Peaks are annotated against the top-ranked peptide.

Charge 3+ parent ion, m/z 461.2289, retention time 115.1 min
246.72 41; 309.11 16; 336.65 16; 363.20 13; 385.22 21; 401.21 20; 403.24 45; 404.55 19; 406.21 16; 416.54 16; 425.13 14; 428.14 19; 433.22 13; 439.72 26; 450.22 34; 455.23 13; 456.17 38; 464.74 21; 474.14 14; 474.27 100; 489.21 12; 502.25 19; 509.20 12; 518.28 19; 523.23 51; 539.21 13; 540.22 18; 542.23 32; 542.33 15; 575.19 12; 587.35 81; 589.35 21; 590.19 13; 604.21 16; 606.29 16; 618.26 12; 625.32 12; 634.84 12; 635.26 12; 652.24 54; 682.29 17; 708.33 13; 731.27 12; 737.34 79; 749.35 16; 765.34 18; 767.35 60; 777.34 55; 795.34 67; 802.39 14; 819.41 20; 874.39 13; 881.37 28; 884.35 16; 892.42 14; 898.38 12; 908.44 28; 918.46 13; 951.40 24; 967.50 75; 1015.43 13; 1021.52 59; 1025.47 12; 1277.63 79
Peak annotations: none made
Best match: unknown
Precursor neutral mass: 1380.665 Da

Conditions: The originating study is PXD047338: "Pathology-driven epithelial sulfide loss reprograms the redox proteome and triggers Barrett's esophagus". The sample under study is from Homo sapiens. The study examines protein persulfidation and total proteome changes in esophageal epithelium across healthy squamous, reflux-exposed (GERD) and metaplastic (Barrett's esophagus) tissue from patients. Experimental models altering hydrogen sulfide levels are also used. Proteins were cut into peptides with trypsin. MS instrument: timsTOF Pro 2.